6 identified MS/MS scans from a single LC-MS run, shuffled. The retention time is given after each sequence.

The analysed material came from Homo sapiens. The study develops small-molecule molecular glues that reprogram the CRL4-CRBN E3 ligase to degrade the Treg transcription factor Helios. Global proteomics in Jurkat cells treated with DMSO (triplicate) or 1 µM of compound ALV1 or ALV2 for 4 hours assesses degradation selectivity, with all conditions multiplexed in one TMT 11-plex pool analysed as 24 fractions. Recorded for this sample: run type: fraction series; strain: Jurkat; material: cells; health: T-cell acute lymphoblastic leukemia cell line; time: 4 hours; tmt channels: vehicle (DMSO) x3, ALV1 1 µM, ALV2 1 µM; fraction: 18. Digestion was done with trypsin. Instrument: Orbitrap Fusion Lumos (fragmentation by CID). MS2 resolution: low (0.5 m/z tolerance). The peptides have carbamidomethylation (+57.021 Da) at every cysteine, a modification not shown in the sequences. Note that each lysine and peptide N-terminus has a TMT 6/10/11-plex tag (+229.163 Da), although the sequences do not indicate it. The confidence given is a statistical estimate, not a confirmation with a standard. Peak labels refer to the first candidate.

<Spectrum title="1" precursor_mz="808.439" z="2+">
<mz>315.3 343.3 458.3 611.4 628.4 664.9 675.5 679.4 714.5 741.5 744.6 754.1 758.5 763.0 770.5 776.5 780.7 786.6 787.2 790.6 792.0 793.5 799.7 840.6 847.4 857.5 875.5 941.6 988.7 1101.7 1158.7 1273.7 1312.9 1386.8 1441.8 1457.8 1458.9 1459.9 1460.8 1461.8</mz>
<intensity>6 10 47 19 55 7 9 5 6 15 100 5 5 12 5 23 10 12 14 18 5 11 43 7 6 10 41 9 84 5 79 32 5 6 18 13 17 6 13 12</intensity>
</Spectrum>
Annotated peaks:
628.4  y5
741.5  y6 +I
840.6  y7 +V
941.6  y8 +T
1101.7  y9 +C
1158.7  y10 +G
1273.7  y11 +D
343.3  b1 +I
458.3  b2 +D
675.5  b4 +GC
776.5  b5 +T
875.5  b6 +V
988.7  b7 +I
1312.9  b10 +PLN
1441.8  b11 +E
611.4  y5-NH3
758.5  b5-H2O
857.5  b6-H2O
315.3  a1
799.7  prec-H2O(2+)
Sequence: IDGCTVIPLNER 99%
Recorded at 96.1 min

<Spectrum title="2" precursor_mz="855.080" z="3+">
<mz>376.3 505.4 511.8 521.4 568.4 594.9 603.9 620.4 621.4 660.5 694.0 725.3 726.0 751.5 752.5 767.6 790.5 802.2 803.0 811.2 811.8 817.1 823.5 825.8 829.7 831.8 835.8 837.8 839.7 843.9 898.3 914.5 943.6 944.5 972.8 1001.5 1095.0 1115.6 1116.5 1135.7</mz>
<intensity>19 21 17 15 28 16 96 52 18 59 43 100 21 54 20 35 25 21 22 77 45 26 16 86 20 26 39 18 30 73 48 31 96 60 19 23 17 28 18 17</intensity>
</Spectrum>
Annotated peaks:
376.3  y1 +K
505.4  y2 +E
620.4  y3 +D
751.5  y4 +M
914.5  y5 +Y
1001.5  y6 +S
1115.6  y7 +N
811.2  y11(2+)
943.6  b8
725.3  b12(2+)
825.8  b14(2+) +NS
972.8  b16(2+) +YM
511.8  b9-H2O(2+)
621.4  y3 iso1
752.5  y4 iso1
944.5  b8 iso1
1116.5  y7 iso1
Sequence: LVGGGESNPMNYNSYMDEK 99%
Recorded at 134.6 min

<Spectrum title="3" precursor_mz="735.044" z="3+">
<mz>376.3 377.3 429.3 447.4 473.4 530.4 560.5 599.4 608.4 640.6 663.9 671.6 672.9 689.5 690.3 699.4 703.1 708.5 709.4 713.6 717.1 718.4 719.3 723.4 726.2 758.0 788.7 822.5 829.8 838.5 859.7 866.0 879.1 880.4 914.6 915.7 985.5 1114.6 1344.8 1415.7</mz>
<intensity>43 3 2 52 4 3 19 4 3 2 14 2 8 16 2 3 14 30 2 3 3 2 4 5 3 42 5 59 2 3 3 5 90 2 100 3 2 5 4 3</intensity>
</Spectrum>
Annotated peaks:
376.3  y1 +K
447.4  y2 +A
560.5  y3 +I
689.5  y4 +E
788.7  y5 +V
859.7  y6 +A
838.5  b5
985.5  b6 +F
1114.6  b7 +E
608.4  b8(2+) +T
1344.8  b9 +E
672.9  b9(2+)
1415.7  b10 +A
708.5  b10(2+)
758.0  b11(2+) +V
879.1  b13(2+) +EI
914.6  b14(2+) +A
429.3  y2-H2O
671.6  y4-H2O
599.4  b8-H2O(2+)
663.9  b9-H2O(2+)
699.4  b10-H2O(2+)
377.3  y1 iso1
Sequence: DSENYFETEAVEIAK 99%
Recorded at 150.5 min

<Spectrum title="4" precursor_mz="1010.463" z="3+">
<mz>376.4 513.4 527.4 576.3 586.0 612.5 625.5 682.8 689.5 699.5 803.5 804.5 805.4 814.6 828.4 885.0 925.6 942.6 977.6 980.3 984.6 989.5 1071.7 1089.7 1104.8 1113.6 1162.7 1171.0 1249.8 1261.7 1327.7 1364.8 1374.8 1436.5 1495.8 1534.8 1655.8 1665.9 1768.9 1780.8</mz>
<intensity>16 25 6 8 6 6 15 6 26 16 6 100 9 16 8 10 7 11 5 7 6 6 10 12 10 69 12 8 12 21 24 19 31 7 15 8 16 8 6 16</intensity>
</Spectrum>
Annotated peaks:
376.4  y1 +K
513.4  y2 +H
612.5  y3 +V
699.5  y4 +S
814.6  y5 +D
942.6  y6 +Q
1089.7  y7 +F
1249.8  y8 +C
625.5  y8(2+)
1364.8  y9 +D
682.8  y9(2+)
1495.8  y10 +M
1655.8  y11 +C
828.4  y11(2+)
1768.9  y12 +L
885.0  y12(2+)
1113.6  y16(2+)
1171.0  y17(2+) +D
576.3  b3 +DCA
689.5  b4 +I
804.5  b5 +D
1162.7  b8 +PTC
1261.7  b9 +V
1374.8  b10 +L
1534.8  b11 +C
1665.9  b12 +M
1780.8  b13 +D
1327.7  b20(2+)
1071.7  y7-H2O
1104.8  y16-H2O(2+)
984.6  b7-H2O
805.4  b5 iso1
Sequence: DCAIDPTCVLCMDCFQDSVHK 99%
Recorded at 162.5 min

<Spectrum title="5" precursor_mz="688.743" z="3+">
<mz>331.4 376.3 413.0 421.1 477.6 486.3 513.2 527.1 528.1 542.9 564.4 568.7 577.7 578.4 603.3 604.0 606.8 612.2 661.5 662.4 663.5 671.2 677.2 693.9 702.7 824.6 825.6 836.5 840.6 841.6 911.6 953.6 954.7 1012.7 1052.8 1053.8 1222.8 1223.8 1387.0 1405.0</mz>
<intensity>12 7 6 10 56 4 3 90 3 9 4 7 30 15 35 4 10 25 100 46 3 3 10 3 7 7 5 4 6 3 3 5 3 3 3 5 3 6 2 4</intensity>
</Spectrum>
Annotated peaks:
376.3  y1 +K
564.4  y3 +ST
661.5  y4 +P
331.4  y4(2+)
824.6  y5 +Y
413.0  y5(2+)
911.6  y6 +S
1012.7  y7 +T
677.2  y10(2+) +QLV
840.6  b5
421.1  b5(2+)
953.6  b6 +L
1052.8  b7 +V
527.1  b7(2+)
577.7  b8(2+) +T
702.7  b10(2+) +SY
604.0  y9-H2O(2+)
1222.8  b9-H2O
1223.8  b9-NH3
477.6  b6(2+) or y2
662.4  y4 iso1
825.6  y5 iso1
841.6  b5 iso1
954.7  b6 iso1
Sequence: QLLQQLVTSYPSTK 99%
Recorded at 173.6 min

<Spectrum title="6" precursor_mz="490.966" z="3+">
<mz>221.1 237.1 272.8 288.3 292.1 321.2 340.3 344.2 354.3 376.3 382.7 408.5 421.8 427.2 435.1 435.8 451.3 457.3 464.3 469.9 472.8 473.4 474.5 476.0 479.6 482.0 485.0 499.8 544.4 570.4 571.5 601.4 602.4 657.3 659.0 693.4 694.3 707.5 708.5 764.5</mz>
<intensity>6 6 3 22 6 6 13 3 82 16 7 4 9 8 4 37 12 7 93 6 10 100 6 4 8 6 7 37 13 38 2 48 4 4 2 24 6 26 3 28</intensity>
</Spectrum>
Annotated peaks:
376.3  y1 +K
473.4  y2 +P
544.4  y3 +A
272.8  y3(2+)
601.4  y4 +G
764.5  y5 +Y
382.7  y5(2+)
451.3  y6(2+) +H
457.3  b2 +QV
570.4  b3 +I
707.5  b4 +H
354.3  b4(2+)
435.8  b5(2+) +Y
464.3  b6(2+) +G
499.8  b7(2+) +A
474.5  y2 iso1
571.5  b3 iso1
602.4  y4 iso1
708.5  b4 iso1
Sequence: QVIHYGAPK 99%
Recorded at 40.8 min